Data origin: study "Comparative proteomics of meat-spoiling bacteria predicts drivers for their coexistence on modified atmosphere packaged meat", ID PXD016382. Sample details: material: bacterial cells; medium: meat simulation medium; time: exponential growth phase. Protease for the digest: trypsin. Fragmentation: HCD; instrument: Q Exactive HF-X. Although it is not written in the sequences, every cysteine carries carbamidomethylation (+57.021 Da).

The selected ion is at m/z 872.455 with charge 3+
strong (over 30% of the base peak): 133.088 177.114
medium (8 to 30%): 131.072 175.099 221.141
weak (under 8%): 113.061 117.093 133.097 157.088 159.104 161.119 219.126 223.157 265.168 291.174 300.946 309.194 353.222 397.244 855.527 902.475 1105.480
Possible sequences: no reliable match
Measured neutral mass: 2614.343 Da